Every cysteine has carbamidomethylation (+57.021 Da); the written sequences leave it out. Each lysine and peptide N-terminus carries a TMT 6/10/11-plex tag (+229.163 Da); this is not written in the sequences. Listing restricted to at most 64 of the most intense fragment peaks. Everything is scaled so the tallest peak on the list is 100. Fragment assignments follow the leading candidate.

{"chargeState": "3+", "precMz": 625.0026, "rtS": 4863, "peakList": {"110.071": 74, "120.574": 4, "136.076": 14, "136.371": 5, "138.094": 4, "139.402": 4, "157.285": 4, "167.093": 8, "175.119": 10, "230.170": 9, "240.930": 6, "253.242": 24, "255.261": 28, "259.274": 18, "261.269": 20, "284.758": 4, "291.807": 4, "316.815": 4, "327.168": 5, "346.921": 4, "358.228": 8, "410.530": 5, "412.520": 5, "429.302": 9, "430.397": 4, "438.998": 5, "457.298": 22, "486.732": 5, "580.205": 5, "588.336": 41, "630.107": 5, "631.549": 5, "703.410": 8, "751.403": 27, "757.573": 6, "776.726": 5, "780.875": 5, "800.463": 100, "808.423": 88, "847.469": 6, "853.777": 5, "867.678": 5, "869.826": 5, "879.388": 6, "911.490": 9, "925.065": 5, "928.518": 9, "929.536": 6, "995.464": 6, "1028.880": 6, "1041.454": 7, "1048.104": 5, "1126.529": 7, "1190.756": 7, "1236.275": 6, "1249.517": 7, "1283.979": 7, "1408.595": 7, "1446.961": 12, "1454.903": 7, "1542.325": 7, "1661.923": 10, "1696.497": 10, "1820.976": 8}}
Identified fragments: y1 = 175.119, y6 = 703.410, y7 = 800.463, y8 = 928.518, b2 = 358.228, b3 = 457.298, b4 = 588.336, b5 = 751.403, b6 = 808.423, y8-NH3 = 911.490, a3 = 429.302, internal PQT = 327.168, H immonium = 110.071, Y immonium = 136.076, cleaved tag = 230.170
Potential peptides:
#1 GAVMYGHQPQTISVR (confidence 0.99)
Calculated monoisotopic mass: 1871.9879 Da; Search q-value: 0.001; From protein: Uncharacterized protein (MGAL_10B071818, A0A8B6D982); Protein positions: 429-443; Species: Mytilus galloprovincialis; Stretches of unproven order: G1-A2, Q10-V14

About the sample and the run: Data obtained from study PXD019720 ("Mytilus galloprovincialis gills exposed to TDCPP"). Material from Mytilus galloprovincialis was analysed. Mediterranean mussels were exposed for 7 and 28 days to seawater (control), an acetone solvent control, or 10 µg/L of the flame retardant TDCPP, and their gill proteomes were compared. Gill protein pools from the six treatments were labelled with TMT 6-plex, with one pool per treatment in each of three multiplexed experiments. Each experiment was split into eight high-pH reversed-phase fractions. Recorded for this sample: run type: fraction series; material: gills; mixed conditions: control, solvent control (acetone) and TDCPP 10 µg/L at 7 and 28 days; extract: high pH reversed-phase peptide fraction; fraction: fraction 8. Cleaved with trypsin. The peptides were measured on LTQ Orbitrap Elite.